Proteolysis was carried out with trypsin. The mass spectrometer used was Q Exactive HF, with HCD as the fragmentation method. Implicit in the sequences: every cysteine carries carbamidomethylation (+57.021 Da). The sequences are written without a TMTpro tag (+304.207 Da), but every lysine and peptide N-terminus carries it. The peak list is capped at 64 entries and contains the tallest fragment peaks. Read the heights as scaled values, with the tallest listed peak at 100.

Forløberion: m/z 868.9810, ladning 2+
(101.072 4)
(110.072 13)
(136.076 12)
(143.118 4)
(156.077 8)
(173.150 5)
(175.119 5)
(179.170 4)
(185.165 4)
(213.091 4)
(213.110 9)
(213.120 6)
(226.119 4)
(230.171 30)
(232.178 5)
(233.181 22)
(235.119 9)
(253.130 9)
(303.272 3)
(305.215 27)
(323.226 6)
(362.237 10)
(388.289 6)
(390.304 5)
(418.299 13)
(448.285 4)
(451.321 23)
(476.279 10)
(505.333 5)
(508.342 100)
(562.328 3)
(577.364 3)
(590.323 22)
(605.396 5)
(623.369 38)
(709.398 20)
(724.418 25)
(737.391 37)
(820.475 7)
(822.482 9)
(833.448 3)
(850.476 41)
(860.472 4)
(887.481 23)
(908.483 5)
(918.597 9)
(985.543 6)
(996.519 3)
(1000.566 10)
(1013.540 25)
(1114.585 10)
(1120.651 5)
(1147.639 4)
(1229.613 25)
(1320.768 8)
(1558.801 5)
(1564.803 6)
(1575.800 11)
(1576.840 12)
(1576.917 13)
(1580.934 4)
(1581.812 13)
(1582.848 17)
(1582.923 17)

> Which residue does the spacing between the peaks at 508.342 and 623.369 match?
Taking the difference yields 115.027, in agreement with asparagine (N) with deamidation, residue mass 115.027.

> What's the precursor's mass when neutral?
M = (m/z − 1.00728) × 2 = 1735.947 Da.

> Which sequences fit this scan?
GNNFLYTN(+0.98)GK - very high

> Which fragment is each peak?
136.076: immonium Y, 305.215: intact tag, 362.237: b(1), 448.285: a(2), 451.321: y(1), 476.279: b(2), 508.342: y(2), 562.328: a(3), 590.323: b(3), 623.369: y(3), 709.398: a(4), 724.418: y(4), 737.391: b(4), 822.482: a(5), 833.448: b(5)-NH3, 850.476: b(5), 860.472: parent-NH3^2+, 887.481: y(5), 985.543: a(6), 996.519: b(6)-NH3, 1000.566: y(6), 1013.540: b(6), 1114.585: b(7), 1147.639: y(7), 1229.613: b(8)

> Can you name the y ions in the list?
y1, y2, y3, y4, y5, y6 and y7.